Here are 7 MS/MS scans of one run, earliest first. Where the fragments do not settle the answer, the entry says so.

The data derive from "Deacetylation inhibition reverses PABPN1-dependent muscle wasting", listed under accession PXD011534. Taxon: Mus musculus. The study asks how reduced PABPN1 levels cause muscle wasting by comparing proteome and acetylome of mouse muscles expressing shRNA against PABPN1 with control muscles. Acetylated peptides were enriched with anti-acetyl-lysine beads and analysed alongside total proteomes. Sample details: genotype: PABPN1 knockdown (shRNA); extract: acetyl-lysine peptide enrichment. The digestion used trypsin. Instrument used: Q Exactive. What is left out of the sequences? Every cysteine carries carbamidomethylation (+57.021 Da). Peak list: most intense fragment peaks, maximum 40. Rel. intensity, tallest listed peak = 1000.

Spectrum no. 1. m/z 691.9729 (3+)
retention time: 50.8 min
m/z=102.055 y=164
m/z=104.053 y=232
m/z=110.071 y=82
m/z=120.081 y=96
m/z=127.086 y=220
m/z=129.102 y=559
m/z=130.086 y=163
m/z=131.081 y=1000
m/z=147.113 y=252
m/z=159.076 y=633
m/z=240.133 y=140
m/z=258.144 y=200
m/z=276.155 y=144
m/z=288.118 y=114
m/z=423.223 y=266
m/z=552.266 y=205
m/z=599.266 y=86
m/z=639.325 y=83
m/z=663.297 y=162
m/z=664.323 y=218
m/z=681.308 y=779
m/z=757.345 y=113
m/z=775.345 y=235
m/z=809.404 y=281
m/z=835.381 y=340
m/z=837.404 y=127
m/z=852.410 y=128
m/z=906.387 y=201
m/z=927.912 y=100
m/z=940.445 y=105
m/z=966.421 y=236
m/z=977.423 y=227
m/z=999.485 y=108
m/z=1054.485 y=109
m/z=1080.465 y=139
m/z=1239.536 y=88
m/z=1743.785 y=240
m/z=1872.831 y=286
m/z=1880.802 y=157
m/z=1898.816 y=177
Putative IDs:
1. SAETEKEMANMK[Carbamyl]EEFEK (prob. 90%)
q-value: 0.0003
Fragment assignments:
147.11	y1
276.16	y2
423.22	y3
552.27	y4
681.31	y5
852.41	y6
159.08	b2
288.12	b3
775.35	b7
906.39	b8
977.42	b9
129.10	y1-18
130.09	y1-17
258.14	y2-18
663.30	y5-18
835.38	y6-17
966.42	y7-17
1080.47	y8-17
1898.82	y15-17
131.08	a2
102.06	E immonium
104.05	M immonium
120.08	F immonium

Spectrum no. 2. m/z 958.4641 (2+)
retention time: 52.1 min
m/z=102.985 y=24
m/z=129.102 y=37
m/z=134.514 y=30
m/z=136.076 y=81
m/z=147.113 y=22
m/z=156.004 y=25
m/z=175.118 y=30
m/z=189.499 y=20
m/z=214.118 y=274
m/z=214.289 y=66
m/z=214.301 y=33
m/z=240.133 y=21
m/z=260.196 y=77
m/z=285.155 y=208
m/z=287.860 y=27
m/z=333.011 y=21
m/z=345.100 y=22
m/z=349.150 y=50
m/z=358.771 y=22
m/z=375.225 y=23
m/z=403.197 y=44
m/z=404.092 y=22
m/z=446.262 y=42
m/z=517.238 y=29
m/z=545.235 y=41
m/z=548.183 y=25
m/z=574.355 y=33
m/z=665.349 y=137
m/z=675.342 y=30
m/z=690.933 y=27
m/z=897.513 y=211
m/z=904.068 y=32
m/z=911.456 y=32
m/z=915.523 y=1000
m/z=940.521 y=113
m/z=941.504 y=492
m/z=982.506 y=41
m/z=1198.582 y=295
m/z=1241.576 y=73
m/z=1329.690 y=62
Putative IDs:
1. VNAYNISENMYK[Acetyl]ADLK selected as M+1 (prob. 50%)
2. VNAYNISEN[Deamidated]MYK[Acetyl]ADLK (prob. 40%)
Fragment assignments for the leading candidate:
147.11	y1
260.20	y2
375.23	y3
446.26	y4
214.12	b2
285.16	b3
675.34	b6
129.10	y1-18
545.24	b5-17
349.15	NAY internal
136.08	Y immonium

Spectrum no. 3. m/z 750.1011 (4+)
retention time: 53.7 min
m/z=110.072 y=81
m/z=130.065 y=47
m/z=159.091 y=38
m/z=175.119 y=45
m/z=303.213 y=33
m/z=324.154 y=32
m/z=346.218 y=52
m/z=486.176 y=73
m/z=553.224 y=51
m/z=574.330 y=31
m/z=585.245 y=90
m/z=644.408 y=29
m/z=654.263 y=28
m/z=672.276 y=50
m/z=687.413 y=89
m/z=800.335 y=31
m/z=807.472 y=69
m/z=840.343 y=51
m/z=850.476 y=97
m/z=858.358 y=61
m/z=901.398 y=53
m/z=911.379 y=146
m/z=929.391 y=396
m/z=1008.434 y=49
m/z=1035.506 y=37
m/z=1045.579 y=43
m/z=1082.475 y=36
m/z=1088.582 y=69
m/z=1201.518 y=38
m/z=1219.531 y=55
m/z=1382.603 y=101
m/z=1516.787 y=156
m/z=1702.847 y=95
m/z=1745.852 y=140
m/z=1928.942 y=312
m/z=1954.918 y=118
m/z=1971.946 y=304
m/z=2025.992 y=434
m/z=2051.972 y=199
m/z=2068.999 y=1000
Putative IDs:
1. TSCHVSWAPPENDGGSQVTHYIVEK[Carbamyl]R (prob. 85%)
2. other (prob. 15%)
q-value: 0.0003
Fragment assignments:
175.12	y1
346.22	y2
159.09	y3^3
574.33	y4
687.41	y5
850.48	y6
1088.58	y8
1516.79	y13
1745.85	y15
1971.95	y17
2069.00	y18
486.18	b4
585.25	b5
672.28	b6
858.36	b7
929.39	b8
1954.92	y17-17
2051.97	y18-17
654.26	b6-18
840.34	b7-18
911.38	b8-18
1008.43	b9-18
901.40	a8
324.15	PPE internal
553.22	PPEND internal
110.07	H immonium

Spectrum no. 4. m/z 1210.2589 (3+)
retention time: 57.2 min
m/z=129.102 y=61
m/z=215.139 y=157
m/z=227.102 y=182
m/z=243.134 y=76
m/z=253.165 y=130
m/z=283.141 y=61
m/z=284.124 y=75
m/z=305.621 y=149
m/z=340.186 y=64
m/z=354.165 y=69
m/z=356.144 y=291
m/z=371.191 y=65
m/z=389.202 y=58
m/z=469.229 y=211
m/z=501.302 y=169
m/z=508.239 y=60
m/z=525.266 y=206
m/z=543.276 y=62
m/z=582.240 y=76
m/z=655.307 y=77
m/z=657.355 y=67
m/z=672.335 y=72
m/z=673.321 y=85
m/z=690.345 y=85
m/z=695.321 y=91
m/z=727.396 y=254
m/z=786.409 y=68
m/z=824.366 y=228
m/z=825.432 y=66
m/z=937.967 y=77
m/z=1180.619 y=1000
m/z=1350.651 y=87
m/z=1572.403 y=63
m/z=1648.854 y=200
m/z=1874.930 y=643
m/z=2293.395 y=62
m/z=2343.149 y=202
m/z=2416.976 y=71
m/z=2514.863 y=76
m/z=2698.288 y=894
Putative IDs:
1. EIEK[Acetyl]FIQPEEPELEPEPEEIPVQEPEPEKK selected as M+1 (prob. 70%)
2. EIEK[Acetyl]FIQ[Deamidated]PEEPELEPEPEEIPVQEPEPEKK (prob. 20%)
Fragment assignments for the leading candidate:
501.30	y4
727.40	y6
1180.62	y10
1874.93	y16
937.97	y16^2
2343.15	y20
2698.29	y23
243.13	b2
129.10	y1-18
354.17	b3-18
215.14	a2
227.10	PE internal
340.19	PEL internal
356.14	PEE internal
469.23	EPEL internal
582.24	PEEPE internal
695.32	PEEPEL internal

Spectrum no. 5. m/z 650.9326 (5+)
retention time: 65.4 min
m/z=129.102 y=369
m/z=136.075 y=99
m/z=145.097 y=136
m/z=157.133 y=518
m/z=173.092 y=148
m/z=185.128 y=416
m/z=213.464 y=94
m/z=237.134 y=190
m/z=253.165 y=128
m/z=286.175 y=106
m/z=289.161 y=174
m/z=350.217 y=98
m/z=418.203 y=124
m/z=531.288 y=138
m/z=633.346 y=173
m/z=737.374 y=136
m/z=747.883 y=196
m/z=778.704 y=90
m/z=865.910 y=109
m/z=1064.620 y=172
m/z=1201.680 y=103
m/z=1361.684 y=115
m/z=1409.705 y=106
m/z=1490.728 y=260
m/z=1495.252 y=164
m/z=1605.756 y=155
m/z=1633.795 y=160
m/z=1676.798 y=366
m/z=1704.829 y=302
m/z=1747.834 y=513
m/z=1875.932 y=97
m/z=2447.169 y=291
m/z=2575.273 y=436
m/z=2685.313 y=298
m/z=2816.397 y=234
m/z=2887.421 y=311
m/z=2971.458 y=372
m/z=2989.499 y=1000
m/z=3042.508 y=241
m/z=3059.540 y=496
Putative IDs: not identified

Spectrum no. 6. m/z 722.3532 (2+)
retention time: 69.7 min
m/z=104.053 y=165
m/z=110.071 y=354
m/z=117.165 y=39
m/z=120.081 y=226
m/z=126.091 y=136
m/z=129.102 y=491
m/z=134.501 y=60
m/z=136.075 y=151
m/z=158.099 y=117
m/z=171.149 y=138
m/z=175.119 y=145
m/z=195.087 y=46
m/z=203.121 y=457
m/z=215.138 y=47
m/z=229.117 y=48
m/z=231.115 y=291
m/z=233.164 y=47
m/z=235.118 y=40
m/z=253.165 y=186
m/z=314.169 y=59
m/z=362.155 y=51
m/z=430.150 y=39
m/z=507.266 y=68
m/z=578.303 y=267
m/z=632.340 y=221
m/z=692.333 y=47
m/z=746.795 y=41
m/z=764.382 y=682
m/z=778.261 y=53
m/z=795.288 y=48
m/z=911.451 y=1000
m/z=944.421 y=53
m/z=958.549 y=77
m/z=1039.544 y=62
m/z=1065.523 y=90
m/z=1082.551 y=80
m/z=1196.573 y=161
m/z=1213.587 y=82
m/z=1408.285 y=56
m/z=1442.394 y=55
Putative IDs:
1. MVMK[Acetyl]FWANFAR selected as M+1 (prob. 99%)
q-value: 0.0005
Fragment assignments:
175.12	y1
507.27	y4
578.30	y5
764.38	y6
911.45	y7
231.12	b2
362.16	b3
203.12	a2
104.05	M immonium
120.08	F immonium
126.09	K(ac)-17 immonium

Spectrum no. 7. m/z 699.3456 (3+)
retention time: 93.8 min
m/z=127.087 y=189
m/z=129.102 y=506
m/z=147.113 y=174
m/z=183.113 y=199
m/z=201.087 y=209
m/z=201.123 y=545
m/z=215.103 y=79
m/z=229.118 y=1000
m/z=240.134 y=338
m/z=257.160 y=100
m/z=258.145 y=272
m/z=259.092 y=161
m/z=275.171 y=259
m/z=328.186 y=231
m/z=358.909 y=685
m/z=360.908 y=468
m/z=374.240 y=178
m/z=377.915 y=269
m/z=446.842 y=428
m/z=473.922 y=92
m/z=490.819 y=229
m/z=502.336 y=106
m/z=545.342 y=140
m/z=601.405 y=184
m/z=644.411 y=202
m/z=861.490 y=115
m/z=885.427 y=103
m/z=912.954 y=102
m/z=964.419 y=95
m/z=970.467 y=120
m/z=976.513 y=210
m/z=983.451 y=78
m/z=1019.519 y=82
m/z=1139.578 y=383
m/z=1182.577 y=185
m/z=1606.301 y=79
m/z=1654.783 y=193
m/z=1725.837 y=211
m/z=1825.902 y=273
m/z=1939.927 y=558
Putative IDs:
1. IDVAEEEK[Acetyl]YDMEVKVQK selected as M+1 (prob. 99%)
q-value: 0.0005
Fragment assignments:
147.11	y1
275.17	y2
374.24	y3
502.34	y4
601.41	y5
861.49	y7
976.51	y8
1139.58	y9
229.12	b2
328.19	b3
129.10	y1-18
257.16	y2-18
258.15	y2-17
201.12	a2